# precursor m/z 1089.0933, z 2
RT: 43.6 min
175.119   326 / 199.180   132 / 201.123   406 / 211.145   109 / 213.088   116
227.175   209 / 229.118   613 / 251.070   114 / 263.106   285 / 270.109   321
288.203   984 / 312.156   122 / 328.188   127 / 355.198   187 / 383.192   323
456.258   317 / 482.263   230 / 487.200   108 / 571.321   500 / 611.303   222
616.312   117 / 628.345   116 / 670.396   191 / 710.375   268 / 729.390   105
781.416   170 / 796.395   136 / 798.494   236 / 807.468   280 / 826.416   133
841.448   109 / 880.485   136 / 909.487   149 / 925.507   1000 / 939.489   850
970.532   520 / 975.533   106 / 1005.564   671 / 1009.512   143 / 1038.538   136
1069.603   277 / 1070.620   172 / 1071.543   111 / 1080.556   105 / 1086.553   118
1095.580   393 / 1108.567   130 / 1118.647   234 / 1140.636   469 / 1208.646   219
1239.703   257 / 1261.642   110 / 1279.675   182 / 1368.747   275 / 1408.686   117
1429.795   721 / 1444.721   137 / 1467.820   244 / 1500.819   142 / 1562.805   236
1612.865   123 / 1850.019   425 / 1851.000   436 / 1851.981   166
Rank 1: DLVPGDIVEVAVGDKVPADIR, near certain, 99%
Modifications: none | Molecular formula: C96H161N25O32 | Calculated monoisotopic mass: 2176.1739 Da | Error: -0.9 ppm | Bond coverage: 14 of 20 | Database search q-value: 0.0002
Peak assignments: y(18)²⁺ (925.507); y(2) (288.203); b(2) (229.118); y(9) (970.532); y(5) (571.321); y(11) (1140.636); y(18) (1850.019); a(2) (201.123); y(1) (175.119); int(PGDI) (383.192); int(PGD) (270.109); y(4)-H2O (456.258); y(10) (1069.603); y(13) (1368.747); b(7) (710.375); y(12) (1239.703); y(14) (1467.820); y(7) (798.494); b(5) (482.263); int(PGDIVE) (611.303); y(6) (670.396); b(3) (328.188)

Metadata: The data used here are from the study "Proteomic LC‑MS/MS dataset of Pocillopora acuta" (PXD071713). The sample was taken from Pocillopora acuta. Recorded for this sample: material: whole larvae (pool of 10); time: stage 4 settler. The proteins had been digested by trypsin. For these measurements the instrument was Q Exactive HF and fragmentation was done by HCD.